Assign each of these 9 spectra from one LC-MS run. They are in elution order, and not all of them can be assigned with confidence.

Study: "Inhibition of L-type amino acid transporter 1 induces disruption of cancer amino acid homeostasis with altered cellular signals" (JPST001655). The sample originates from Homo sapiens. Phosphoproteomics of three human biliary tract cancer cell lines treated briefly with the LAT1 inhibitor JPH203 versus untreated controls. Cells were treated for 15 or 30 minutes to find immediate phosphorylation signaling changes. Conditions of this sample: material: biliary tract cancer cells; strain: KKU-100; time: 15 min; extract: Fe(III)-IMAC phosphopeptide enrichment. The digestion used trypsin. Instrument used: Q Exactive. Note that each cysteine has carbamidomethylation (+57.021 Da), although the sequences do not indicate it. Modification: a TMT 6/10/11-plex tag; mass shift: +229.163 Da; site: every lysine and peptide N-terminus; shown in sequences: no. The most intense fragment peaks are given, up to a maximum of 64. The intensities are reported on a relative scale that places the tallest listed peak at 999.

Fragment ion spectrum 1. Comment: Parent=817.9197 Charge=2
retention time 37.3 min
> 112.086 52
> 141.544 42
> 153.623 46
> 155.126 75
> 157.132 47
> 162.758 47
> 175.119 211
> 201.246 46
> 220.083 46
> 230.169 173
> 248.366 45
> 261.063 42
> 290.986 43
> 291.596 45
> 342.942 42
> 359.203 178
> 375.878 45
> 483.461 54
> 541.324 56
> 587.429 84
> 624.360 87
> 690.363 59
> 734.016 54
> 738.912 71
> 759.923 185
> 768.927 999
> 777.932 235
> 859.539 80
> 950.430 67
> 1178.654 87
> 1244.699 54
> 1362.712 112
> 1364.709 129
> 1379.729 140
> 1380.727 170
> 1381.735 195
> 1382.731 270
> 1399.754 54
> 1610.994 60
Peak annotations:
y1: 175.119
y3: 359.203
b1: 587.429
b4: 859.539
y9-H3PO4: 950.430
b7-H3PO4: 1178.654
precursor-H3PO4(2+): 768.927
Imm-R-NH3: 112.086
tag ion: 230.169
Call: KSGQSYS[Phospho]PSR
Conf.: 75%
Competing matches: KSGQS[Phospho]YSPSR (prob. 10%)
Organism: Homo sapiens

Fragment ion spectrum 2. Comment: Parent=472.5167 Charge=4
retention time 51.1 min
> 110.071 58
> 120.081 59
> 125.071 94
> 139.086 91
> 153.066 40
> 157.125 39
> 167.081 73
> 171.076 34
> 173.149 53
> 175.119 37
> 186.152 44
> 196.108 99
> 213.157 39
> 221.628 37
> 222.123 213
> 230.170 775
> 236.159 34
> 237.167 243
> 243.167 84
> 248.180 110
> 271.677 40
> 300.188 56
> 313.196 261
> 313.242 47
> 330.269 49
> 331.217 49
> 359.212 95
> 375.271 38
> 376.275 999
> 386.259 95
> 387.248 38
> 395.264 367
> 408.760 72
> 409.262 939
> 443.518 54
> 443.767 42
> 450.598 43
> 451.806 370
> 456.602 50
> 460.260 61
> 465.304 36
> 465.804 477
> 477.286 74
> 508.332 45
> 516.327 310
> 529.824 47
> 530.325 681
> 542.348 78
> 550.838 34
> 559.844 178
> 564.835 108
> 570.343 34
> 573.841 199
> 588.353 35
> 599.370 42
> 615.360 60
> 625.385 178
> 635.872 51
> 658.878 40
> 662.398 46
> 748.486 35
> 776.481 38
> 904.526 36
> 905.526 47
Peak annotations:
y1: 376.275
y2(2+): 237.167
b1: 359.212
b2: 460.260
b3(2+): 409.262
b4(2+): 465.804
b5(2+): 530.325
b6(2+): 573.841
y3-H3PO4: 542.348
y3-H3PO4(2+): 271.677
b6-H2O(2+): 564.835
b7-H2O(2+): 615.360
b8-H3PO4(2+): 658.878
a1: 331.217
tag ion: 230.170
Call: ETKLESTS[Phospho]PK
Conf.: 85%
Competing matches: ETKLES[Phospho]TSPK (prob. 10%)
Organism: Homo sapiens | Order taken from the database: T7-S8

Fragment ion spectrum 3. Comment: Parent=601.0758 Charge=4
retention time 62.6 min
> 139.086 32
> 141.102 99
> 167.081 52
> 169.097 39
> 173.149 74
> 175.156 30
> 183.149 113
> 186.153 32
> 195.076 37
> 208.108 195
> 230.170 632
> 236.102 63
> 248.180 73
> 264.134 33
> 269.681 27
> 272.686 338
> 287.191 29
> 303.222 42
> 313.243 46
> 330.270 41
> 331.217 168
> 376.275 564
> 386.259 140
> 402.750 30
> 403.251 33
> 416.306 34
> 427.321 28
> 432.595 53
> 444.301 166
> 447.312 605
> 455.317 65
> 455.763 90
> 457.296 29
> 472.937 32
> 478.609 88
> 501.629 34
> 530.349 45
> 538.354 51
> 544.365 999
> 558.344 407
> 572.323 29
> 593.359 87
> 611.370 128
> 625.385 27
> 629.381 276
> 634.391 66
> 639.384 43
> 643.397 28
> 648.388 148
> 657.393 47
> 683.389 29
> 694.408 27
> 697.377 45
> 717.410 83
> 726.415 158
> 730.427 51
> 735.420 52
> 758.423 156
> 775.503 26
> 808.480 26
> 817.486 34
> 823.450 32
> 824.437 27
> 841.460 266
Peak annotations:
y1: 376.275
y2: 447.312
y3: 544.365
y3(2+): 272.686
b1: 331.217
b2: 444.301
b3: 558.344
b4: 629.381
b5: 758.423
b8(2+): 697.377
b4-H2O: 611.370
b6-H3PO4: 841.460
b8-H3PO4(2+): 648.388
a1: 303.222
a2: 416.306
a3: 530.349
a5: 730.427
PA-CO internal: 141.102
PA internal: 169.097
PK-CO internal: 427.321
PK internal: 455.317
tag ion: 230.170
Call: TLNAET[Phospho]PKSS[Phospho]PLPAK
Conf.: 85%
Competing matches: TLNAET[Phospho]PKS[Phospho]SPLPAK (prob. 10%)
Organism: Homo sapiens | Order taken from the database: T6-K8, S9-L12

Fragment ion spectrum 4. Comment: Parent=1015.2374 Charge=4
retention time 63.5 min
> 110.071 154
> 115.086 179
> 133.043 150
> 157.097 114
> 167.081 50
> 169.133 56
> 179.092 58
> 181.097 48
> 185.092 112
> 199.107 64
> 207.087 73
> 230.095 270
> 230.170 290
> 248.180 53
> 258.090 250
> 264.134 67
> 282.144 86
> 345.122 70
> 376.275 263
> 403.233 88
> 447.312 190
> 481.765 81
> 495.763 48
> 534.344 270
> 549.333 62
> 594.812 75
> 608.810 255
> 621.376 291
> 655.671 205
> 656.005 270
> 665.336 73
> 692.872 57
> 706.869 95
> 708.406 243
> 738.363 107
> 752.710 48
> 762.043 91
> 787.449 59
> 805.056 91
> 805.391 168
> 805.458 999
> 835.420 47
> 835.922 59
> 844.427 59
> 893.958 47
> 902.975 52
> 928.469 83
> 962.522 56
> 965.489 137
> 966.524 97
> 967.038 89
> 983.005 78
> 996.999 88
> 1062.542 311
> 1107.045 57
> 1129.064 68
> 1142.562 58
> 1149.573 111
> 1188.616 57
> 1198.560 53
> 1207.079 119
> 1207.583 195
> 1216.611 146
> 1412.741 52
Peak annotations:
y1: 376.275
y2: 447.312
y3: 534.344
y4: 621.376
y5: 708.406
y6: 805.458
y6(2+): 403.233
y7: 965.489
y8: 1062.542
y9: 1149.573
b2: 549.333
b6(2+): 495.763
b8: 1216.611
b8(2+): 608.810
b10: 1412.741
b10(2+): 706.869
b13(2+): 844.427
b14(2+): 893.958
y6-H2O: 787.449
b13-H2O(2+): 835.420
b15-H3PO4(2+): 928.469
b16-H3PO4(2+): 996.999
b18-H3PO4(2+): 1107.045
b19-H3PO4(2+): 1142.562
b20-H3PO4(2+): 1207.079
a8: 1188.616
SP-CO internal: 157.097
SP-H2O internal: 167.081
TP-H2O internal: 181.097
SP internal: 185.092
TP internal: 199.107
PC-CO internal: 230.095
PC internal: 258.090
SPC internal: 345.122
Imm-H: 110.071
Imm-C(cam): 133.043
tag ion: 230.170
b13-H2O(2+) iso1: 835.922
b20-H3PO4(2+) iso1: 1207.583
Call: YRPENTPEPVSTSVS[Phospho]HYGAEPTTVSPCPSSSAK
Conf.: 50%
Competing matches: YRPENTPEPVSTS[Phospho]VSHYGAEPTTVSPCPSSSAK (prob. 20%); YRPENTPEPVST[Phospho]SVSHYGAEPTTVSPCPSSSAK (prob. 10%); YRPENTPEPVS[Phospho]TSVSHYGAEPTTVSPCPSSSAK (prob. 10%)
Organism: Homo sapiens

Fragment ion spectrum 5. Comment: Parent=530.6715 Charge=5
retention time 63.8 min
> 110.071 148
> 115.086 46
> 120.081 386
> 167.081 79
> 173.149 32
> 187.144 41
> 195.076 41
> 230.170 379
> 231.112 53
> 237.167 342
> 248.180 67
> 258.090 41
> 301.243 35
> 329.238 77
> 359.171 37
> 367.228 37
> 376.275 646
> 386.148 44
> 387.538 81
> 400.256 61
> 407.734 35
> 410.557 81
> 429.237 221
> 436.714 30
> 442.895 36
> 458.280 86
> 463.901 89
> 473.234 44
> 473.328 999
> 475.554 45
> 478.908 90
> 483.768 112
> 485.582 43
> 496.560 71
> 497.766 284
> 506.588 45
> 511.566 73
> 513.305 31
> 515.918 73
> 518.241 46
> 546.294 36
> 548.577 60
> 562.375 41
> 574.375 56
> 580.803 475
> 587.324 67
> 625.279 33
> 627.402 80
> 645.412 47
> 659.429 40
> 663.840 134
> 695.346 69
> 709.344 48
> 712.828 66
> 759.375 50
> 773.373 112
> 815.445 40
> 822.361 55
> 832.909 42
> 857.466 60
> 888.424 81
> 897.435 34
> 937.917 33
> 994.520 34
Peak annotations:
y1: 376.275
y2: 473.328
y2(2+): 237.167
y3: 574.375
y4: 645.412
b1: 329.238
b2: 458.280
b3: 587.324
b6: 857.466
b6(2+): 429.237
b7: 994.520
b7(2+): 497.766
b8(2+): 546.294
b12(2+): 822.361
b12(3+): 548.577
y4-H2O: 627.402
y13-NH3(2+): 888.424
b9-H3PO4(2+): 580.803
b11-H3PO4(2+): 709.344
b12-H3PO4(2+): 773.373
b14-H3PO4(2+): 897.435
a1: 301.243
PC internal: 258.090
PCQ internal: 386.148
Imm-H: 110.071
Imm-F: 120.081
tag ion: 230.170
Call: VEEGGRHPS[Phospho]PCQFTIATPK
Conf.: 99%
Organism: Homo sapiens | Order taken from the database: G4-R6, S9-Q12, F13-I15

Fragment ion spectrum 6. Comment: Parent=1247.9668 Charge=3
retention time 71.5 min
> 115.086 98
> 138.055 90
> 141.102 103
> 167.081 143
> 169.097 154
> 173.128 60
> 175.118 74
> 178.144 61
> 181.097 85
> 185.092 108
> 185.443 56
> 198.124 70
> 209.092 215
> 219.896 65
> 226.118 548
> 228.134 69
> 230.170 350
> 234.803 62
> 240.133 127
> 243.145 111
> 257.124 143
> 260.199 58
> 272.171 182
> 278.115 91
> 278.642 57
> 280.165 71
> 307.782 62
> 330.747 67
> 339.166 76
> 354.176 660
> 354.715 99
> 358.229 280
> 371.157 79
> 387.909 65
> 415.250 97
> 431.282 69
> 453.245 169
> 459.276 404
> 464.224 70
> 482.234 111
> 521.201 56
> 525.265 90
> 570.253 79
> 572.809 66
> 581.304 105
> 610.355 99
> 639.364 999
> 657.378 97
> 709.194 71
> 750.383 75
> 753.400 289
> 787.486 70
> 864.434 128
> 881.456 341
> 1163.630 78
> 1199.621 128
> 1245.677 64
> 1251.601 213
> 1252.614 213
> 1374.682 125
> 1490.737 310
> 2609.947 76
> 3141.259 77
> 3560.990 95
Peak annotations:
y1: 175.118
y2: 272.171
y6: 753.400
y7: 881.456
y11: 1251.601
y14: 1490.737
b1: 358.229
b2: 459.276
b4: 657.378
b10: 1374.682
y7-NH3: 864.434
y9-H2O(2+): 525.265
b4-H2O: 639.364
b9-H3PO4: 1163.630
a2: 431.282
PAA internal: 240.133
PQQ internal: 354.176
PSAD internal: 371.157
PQQV internal: 453.245
QPQQ internal: 482.234
PQQVQ internal: 581.304
tag ion: 230.170
y11 iso1: 1252.614
Call: QTPTPPT[Phospho]TQLPQQVQPSLPAAPSADQPQQQPR
Conf.: 35%
Competing matches: QTPTPPTT[Phospho]QLPQQVQPSLPAAPSADQPQQQPR (prob. 30%); QTPT[Phospho]PPTTQLPQQVQPSLPAAPSADQPQQQPR (prob. 25%)
Organism: Homo sapiens

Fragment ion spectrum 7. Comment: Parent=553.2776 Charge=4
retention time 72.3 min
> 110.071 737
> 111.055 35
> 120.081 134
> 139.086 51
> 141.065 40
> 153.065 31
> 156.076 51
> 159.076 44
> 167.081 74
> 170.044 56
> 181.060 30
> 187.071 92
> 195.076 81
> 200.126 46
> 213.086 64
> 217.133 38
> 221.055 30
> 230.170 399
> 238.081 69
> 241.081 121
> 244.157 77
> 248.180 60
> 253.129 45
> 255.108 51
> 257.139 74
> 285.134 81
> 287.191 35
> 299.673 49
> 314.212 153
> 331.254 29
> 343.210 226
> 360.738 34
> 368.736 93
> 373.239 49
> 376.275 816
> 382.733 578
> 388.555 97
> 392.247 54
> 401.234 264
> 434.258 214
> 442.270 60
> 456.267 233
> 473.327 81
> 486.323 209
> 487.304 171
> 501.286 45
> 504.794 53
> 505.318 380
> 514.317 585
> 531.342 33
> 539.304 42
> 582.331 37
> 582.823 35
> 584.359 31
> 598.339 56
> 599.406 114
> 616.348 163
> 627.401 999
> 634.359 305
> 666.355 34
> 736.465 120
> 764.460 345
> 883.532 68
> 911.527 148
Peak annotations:
y1: 376.275
y2: 505.318
y3: 634.359
b1: 287.191
b2: 401.234
b3: 514.317
b4: 627.401
b5: 764.460
b5(2+): 382.733
b6: 911.527
b6(2+): 456.267
b7(2+): 504.794
y2-H2O: 487.304
y2-H2O(2+): 244.157
y3-H2O: 616.348
b8-H3PO4(2+): 539.304
b9-H3PO4(2+): 582.823
a2: 373.239
a3: 486.323
a4: 599.406
a5: 736.465
a6: 883.532
GE-CO internal: 159.076
GE internal: 187.071
HF-CO internal: 257.139
HF internal: 285.134
Imm-H: 110.071
Imm-F: 120.081
tag ion: 230.170
Call: GNLLHFPS[Phospho]SQGEEEK
Conf.: 80%
Competing matches: GNLLHFPSS[Phospho]QGEEEK (prob. 15%)
Organism: Homo sapiens

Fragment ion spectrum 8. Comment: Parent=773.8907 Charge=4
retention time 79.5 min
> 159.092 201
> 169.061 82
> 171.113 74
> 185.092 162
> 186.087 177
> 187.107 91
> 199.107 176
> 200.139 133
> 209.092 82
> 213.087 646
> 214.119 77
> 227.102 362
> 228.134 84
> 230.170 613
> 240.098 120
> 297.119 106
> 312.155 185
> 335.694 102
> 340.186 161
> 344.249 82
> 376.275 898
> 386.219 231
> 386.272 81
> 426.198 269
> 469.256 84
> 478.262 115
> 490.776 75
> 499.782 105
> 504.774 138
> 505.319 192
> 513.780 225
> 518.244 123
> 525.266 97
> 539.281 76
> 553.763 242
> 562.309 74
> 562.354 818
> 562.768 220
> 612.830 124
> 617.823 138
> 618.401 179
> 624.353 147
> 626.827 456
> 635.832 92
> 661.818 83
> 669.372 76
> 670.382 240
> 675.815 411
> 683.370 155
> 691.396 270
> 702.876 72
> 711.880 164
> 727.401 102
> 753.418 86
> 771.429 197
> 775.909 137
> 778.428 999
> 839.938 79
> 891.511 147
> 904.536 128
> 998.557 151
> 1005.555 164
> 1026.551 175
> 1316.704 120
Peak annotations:
y1: 376.275
y2: 562.354
y3: 691.396
y4: 778.428
y5: 891.511
y6: 1005.555
y9: 1316.704
b1: 386.272
b8(2+): 562.768
b10(2+): 675.815
b4-H3PO4: 670.382
b4-H3PO4(2+): 335.694
b5-H3PO4: 771.429
b5-H3PO4(2+): 386.219
b5-H2O(2+): 426.198
b7-H3PO4(2+): 478.262
b7-H2O(2+): 518.244
b8-H3PO4: 1026.551
b8-H3PO4(2+): 513.780
b8-H2O(2+): 553.763
b9-H3PO4(2+): 562.309
b10-H3PO4(2+): 626.827
b11-H3PO4(2+): 683.370
b12-H3PO4(2+): 711.880
b13-H3PO4(2+): 775.909
b14-H3PO4(2+): 839.938
LG internal: 171.113
PS internal: 185.092
GQ internal: 186.087
TP internal: 199.107
NI-CO internal: 200.139
PE-H2O internal: 209.092
PD internal: 213.087
VN internal: 214.119
PE internal: 227.102
NI internal: 228.134
PDV internal: 312.155
PEL internal: 340.186
PELGQ internal: 525.266
PDVNI internal: 539.281
Imm-W: 159.092
tag ion: 230.170
Call: RQSS[Phospho]TPSAPELGQQPDVNISEWK
Conf.: 55%
Competing matches: RQS[Phospho]STPSAPELGQQPDVNISEWK (prob. 25%); RQSST[Phospho]PSAPELGQQPDVNISEWK (prob. 15%)
Organism: Homo sapiens

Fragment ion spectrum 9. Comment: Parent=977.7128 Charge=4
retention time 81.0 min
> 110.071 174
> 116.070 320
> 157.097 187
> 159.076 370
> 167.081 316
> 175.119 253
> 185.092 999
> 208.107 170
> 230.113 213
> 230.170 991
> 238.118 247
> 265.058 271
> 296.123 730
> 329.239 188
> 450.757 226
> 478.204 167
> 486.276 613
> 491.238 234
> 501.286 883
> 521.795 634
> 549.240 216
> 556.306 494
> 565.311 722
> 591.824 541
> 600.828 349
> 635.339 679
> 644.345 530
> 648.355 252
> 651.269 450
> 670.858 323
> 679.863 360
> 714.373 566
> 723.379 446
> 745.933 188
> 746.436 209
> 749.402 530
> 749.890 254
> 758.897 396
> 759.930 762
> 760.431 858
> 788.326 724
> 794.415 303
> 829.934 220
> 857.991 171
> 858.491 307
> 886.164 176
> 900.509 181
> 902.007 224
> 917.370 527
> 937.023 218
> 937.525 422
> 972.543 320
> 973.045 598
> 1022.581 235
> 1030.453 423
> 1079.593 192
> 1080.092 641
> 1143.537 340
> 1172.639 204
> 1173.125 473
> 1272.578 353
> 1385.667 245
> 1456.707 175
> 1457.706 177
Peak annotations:
y1: 175.119
y4: 491.238
y5: 651.269
y6: 788.326
y7: 917.370
y8: 1030.453
y9: 1143.537
y10: 1272.578
y11: 1385.667
y12: 1456.707
b7: 900.509
b7(2+): 450.757
b8(2+): 486.276
b9(2+): 521.795
b10(2+): 565.311
b11(2+): 600.828
b12(2+): 644.345
b13(2+): 679.863
b14(2+): 723.379
b15(2+): 758.897
b16(2+): 794.415
b17(2+): 829.934
b10-H2O(2+): 556.306
b11-H2O(2+): 591.824
b12-H2O(2+): 635.339
b13-H2O(2+): 670.858
b14-H2O(2+): 714.373
b15-H2O(2+): 749.890
GV internal: 157.097
SA internal: 159.076
PS-H2O internal: 167.081
PS internal: 185.092
SAA internal: 230.113
S[Phospho]P internal: 265.058
Imm-H: 110.071
tag ion: 230.170
y12 iso1: 1457.706
Call: RSTAPSAAASASASAAASS[Phospho]PAGGGAEALELLEHCGVCR
Conf.: 80%
Competing matches: RSTAPSAAASASASAAAS[Phospho]SPAGGGAEALELLEHCGVCR (prob. 20%)
Organism: Homo sapiens